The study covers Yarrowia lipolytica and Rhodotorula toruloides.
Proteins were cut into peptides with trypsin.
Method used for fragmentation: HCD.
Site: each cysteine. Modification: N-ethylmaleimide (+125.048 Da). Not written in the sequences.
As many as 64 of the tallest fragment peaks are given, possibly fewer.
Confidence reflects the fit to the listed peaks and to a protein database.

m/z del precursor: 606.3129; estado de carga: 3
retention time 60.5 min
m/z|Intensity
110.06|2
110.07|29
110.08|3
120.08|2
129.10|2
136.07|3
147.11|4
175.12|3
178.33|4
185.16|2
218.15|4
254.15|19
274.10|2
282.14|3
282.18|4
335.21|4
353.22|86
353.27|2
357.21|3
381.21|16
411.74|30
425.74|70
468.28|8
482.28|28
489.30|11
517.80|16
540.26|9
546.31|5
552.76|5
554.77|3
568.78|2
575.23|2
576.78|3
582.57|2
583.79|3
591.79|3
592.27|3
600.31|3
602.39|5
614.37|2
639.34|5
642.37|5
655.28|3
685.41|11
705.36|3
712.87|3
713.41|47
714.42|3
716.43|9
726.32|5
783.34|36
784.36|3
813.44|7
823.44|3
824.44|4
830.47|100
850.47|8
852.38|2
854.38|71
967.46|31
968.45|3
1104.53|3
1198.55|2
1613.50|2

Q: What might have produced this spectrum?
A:
1) IRAPGFAHLAGADFMSR, high, 99%

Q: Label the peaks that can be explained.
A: 175.12 = y1, 540.26 = y4, 655.28 = y5, 726.32 = y6, 783.34 = y7, 854.38 = y8, 967.46 = y9, 1104.53 = y10, 552.76 = y10++, 642.37 = b6, 713.41 = b7, 357.21 = b7++, 850.47 = b8, 425.74 = b8++, 482.28 = b9++, 517.80 = b10++, 546.31 = b11++, 639.34 = b13++, 712.87 = b14++, 685.41 = a7, 600.31 = prec-H2O+++, 110.07 = H immonium, 120.08 = F immonium

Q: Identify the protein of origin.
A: RHTO0S03e03004g1_1 (RHTO0S_03e03004g, A0A061ARV0, Rhodotorula toruloides), residues 438 to 454 (other genes whose proteins hold it: 1).